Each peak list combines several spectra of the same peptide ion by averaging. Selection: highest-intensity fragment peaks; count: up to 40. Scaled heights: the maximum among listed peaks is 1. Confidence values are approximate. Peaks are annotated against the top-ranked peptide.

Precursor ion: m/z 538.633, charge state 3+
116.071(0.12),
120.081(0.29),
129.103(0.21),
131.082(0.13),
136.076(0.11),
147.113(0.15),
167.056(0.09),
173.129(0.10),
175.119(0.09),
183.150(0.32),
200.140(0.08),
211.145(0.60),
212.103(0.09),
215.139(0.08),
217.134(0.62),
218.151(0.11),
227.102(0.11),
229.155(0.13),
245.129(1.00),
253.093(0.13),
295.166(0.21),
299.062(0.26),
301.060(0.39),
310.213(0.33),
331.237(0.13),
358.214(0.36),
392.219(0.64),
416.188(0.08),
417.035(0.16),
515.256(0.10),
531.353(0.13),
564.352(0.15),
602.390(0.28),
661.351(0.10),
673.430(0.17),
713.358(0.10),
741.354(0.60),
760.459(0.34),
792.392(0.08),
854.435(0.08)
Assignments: y1 (147.113); y2 (218.151); y3 (331.237); y5 (531.353); y6 (602.390); y7 (673.430); y8 (760.459); b4 (416.188); b5 (515.256); b7 (741.354); b8 (854.435); y1-H2O (129.103); y2-H2O (200.140); a7 (713.358)
Ranking:
- GDSRVPEISAASILAK | almost certain
Modified residues: none | Formula: C69H120N20O24 | Calculated monoisotopic mass: 1612.8784 Da | Share of listed intensity explained: 28% | Bond coverage: 10 of 15 | From protein: Ribonuclease HII (rnhB, P10442) | Position in protein: 125-140 | Protein's organism: Escherichia coli

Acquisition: The sample originates from Escherichia coli. The spectra were recorded with HCD fragmentation.